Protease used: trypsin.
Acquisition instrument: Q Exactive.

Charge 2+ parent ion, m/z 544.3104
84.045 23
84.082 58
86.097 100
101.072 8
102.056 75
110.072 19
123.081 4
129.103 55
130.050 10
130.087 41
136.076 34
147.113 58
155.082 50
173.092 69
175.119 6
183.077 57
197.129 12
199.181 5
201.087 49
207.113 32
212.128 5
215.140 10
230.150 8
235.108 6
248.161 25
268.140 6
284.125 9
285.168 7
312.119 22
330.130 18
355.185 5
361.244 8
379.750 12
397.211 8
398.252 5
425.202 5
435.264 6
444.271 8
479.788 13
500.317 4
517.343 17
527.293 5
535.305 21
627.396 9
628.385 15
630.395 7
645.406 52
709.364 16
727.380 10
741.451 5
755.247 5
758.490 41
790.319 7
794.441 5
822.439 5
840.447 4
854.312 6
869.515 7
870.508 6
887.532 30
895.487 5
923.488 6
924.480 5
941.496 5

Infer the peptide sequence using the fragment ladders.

Given a precursor m/z of 544.3104 and a charge of 2+, the neutral mass equals 1086.606 Da.

y fragments, read from the C-terminus, starting with one water and one proton (19.018):
y1 147.113: +128.095 = K
y2 248.161: +101.048 = T
y3 361.244: +113.083 = L/I
y4 517.343: +156.099 = R
y5 645.406: +128.063 = Q
y6 758.490: +113.084 = L/I
y7 887.532: +129.042 = E
From the last y ion to the whole peptide (MH+): 200.08 = a gap (could be A + E, or C + P, in either order)

b ladder, starting at 1.007 for a proton, read from the N-terminus:
b2 201.087: +200.080 = a gap (could be A + E, or C + P, in either order)
b3 330.130: +129.043 = E
b(n) 727.380: +397.250 = an unread stretch
Spacing between the final b ion and MH+ minus water: 342.22 = an unread stretch

The steps fix {200.080}ELQRLTK, where a mass stands for residues that they leave open. L stands for leucine or isoleucine, which have the same mass.

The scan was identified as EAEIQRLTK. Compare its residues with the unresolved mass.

200.080 = EA (calculated 200.080)
Calculated mass 1086.603 Da; observed 1086.606 Da.

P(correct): 99%
Peak annotations:
84.045,Imm-E-H2O
84.082,Imm-K-NH3
86.097,Imm-L/I
101.072,Imm-Q
102.056,a(1)
129.103,y(1)-H2O
130.087,y(1)-NH3
147.113,y(1)
173.092,a(2)
183.077,b(2)-H2O
197.129,internal-LT-H2O
201.087,b(2)
215.140,internal-LT
230.150,y(2)-H2O
248.161,y(2)
285.168,internal-QR
312.119,b(3)-H2O
330.130,b(3)
355.185,b(6)-H2O(2+)
361.244,y(3)
379.750,y(6)(2+)
398.252,internal-IQR
425.202,b(4)-H2O
435.264,y(7)-H2O(2+)
444.271,y(7)(2+)
479.788,y(8)(2+)
500.317,y(4)-NH3
517.343,y(4)
527.293,internal-EIQR
535.305,precursor-H2O(2+)
627.396,y(5)-H2O
628.385,y(5)-NH3
645.406,y(5)
709.364,b(6)-H2O
727.380,b(6)
758.490,y(6)
869.515,y(7)-H2O
870.508,y(7)-NH3
887.532,y(7)
923.488,b(8)-H2O
924.480,b(8)-NH3